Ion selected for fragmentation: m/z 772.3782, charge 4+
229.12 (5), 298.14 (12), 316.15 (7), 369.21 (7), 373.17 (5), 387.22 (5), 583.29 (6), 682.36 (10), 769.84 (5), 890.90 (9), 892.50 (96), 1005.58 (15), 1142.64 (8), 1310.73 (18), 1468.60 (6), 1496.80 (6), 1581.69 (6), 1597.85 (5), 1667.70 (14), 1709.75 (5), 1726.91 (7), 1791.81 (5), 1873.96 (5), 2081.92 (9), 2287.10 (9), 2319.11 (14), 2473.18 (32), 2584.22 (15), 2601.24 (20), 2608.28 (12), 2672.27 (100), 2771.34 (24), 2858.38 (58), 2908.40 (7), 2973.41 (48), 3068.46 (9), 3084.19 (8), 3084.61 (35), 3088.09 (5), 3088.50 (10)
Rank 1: LDSVAQWM(ox)EHFETWPAHLPIVAHAER, probability 0.99
Chemical formula: C141H204N38O39S
Theoretical neutral mass: 3085.4869 Da
Precursor mass error: -1.0 ppm
Bonds covered: 17 of 25
From protein: Multifunctional protein CAD (Cad, B2RQC6)
Residues: 1568-1593
Taxon: Mus musculus
Matched peaks: {"229.12": "b(2)", "298.14": "b(3)-H2O", "316.15": "b(3)", "373.17": "int. DSVA", "583.29": "y(5)", "682.36": "y(6)", "892.50": "y(8)", "1005.58": "y(9)", "1142.64": "y(10)", "1310.73": "y(12)", "1496.80": "y(13)", "1597.85": "y(14)", "1726.91": "y(15)", "1873.96": "y(16)", "2081.92": "b(17)", "2287.10": "y(19)", "2473.18": "y(20)", "2584.22": "y(21)-NH3", "2601.24": "y(21)", "2608.28": "y(22)-CH4SO", "2672.27": "y(22)", "2771.34": "y(23)", "2858.38": "y(24)", "2973.41": "y(25)"}

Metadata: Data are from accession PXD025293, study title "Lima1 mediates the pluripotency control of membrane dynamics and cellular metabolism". The sample is from Mus musculus. Sample conditions: treatment: proximity-dependent biotinylation of Lima1 interactors; extract: anti-biotin antibody enrichment of biotinylated peptides. Protein digestion was performed with trypsin. What were the spectra measured on? timsTOF Pro. Multiply charged fragments may be listed at their singly charged m/z, since the data were charge-deconvoluted.